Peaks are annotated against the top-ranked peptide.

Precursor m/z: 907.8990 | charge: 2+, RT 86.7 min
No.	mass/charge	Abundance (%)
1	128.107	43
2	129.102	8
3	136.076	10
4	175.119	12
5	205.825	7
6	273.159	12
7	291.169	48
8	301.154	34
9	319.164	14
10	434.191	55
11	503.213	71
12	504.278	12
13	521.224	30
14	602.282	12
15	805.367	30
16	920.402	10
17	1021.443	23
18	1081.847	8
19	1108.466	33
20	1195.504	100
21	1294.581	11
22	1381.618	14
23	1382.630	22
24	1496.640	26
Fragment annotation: 128.107 [a1] | 136.076 [immonium Y] | 175.119 [y1] | 291.169 [a2] | 301.154 [b2-H2O] | 319.164 [b2] | 434.191 [b3] | 503.213 [b4-H2O] | 504.278 [y4] | 521.224 [b4] | 602.282 [b5-H2O] | 805.367 [y7] | 920.402 [y8] | 1021.443 [y9] | 1108.466 [y10] | 1195.504 [y11] | 1294.581 [y12] | 1381.618 [y13] | 1382.630 [y13+i] | 1496.640 [y14]
Candidate: (+42.01)-LYDSVSSTDGEDSLER
Posterior probability: 85%
Modified residues: acetylation on the N-terminus; Precursor mass error: -1.1 ppm; Matched intensity: 94%; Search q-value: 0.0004; Protein match: Neurabin-1 (Ppp1r9a, H3BJD6); Protein positions: 904-919; Neutral mass: 1813.783 Da; Order not shown by the fragments: L1-Y2, G10-D12, S13-E15

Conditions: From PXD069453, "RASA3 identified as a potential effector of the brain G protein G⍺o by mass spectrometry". Organism(s): Mus musculus. Experimental condition: material: whole brain lysate immunoprecipitate; treatment: control IgG IP; extract: gel plug in-gel tryptic digest. The peptides result from digestion with trypsin. Spectra were acquired on Q Exactive Plus.